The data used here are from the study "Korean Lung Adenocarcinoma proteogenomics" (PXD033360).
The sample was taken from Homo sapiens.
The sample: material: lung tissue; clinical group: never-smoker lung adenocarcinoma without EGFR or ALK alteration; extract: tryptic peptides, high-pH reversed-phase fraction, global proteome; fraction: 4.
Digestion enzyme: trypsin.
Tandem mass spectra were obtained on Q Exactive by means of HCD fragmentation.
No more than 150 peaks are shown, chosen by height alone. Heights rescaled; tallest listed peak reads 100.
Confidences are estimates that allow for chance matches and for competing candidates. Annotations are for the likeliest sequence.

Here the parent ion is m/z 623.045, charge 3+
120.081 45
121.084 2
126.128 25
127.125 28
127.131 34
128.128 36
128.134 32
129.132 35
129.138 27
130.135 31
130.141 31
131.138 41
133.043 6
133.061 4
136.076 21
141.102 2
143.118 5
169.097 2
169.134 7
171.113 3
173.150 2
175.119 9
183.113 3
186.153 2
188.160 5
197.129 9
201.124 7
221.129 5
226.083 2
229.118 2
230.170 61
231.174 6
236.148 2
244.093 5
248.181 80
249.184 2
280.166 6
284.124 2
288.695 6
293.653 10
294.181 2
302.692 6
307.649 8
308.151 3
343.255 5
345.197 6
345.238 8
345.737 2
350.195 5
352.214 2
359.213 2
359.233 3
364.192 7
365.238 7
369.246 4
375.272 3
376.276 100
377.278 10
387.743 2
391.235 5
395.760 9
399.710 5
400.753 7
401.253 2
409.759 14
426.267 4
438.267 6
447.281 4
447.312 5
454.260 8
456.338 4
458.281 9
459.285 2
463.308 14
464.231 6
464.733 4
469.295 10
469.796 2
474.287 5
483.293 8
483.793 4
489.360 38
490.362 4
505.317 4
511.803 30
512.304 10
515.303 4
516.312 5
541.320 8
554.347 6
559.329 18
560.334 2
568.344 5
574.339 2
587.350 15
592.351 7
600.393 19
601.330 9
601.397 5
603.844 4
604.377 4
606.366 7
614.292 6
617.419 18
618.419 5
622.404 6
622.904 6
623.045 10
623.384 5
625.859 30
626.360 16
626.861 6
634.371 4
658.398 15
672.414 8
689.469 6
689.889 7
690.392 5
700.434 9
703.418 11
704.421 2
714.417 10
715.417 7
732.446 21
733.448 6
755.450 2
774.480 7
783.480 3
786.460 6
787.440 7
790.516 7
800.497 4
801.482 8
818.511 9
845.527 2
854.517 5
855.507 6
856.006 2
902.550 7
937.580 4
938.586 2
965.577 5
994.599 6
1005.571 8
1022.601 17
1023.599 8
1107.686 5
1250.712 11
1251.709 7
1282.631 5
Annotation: y1 +K(+229.16) at 376.276, y2 +I at 489.360, y3 +Q at 617.419, y4 +D at 732.446, y5 +L at 845.527, y6 +G at 902.550, b3 +(+229.16)-RFA at 604.377, b3++ at 302.692, b4++ +L at 359.233, b5 +T at 818.511, b5++ at 409.759, b6 +F at 965.577, b6++ at 483.293, b7 +G at 1022.601, b7++ at 511.803, b8++ +L at 568.344, b9 +D at 1250.712, b9++ at 625.859, b10++ +Q at 689.889, y3-NH3 at 600.393, b2-NH3 at 516.312, b3-NH3 at 587.350, b3-NH3++ at 294.181, b4-NH3 at 700.434, b5-H2O at 800.497, b5-NH3 at 801.482, b5-H2O++ at 400.753, b6-H2O++ at 474.287, b7-NH3 at 1005.571, a5 at 790.516, a6 at 937.580, a7 at 994.599, precursor+++ at 623.045, internal GL-CO at 143.118, internal GL at 171.113, internal LD-CO at 201.124, internal LD at 229.118, internal DQ at 244.093, imm. F at 120.081, whole tag at 230.170, reporter at 126.128, reporter at 127.125, reporter at 127.131, reporter at 128.128, reporter at 128.134, reporter at 129.132, reporter at 129.138, reporter at 130.135, reporter at 130.141, reporter at 131.138, imm. F isotope at 121.084, whole tag isotope at 231.174, y1 isotope at 377.278, b5-H2O++ isotope at 401.253, b6++ isotope at 483.793, y2 isotope at 490.362, b7++ isotope at 512.304, y3-NH3 isotope at 601.397, y3 isotope at 618.419, precursor+++ isotope at 623.384, b9++ isotope at 626.360, b9++ 2nd isotope at 626.861, b10++ isotope at 690.392, y4 isotope at 733.448, a6 isotope at 938.586, b7 isotope at 1023.599, b9 isotope at 1251.709
Plausible peptides:
1. (+229.16)-RFALTFGLDQIK(+229.16), probability 0.50
2. (+229.16)-RFALTFGLDQLK(+229.16), probability 0.50
Precursor neutral mass: 1866.113 Da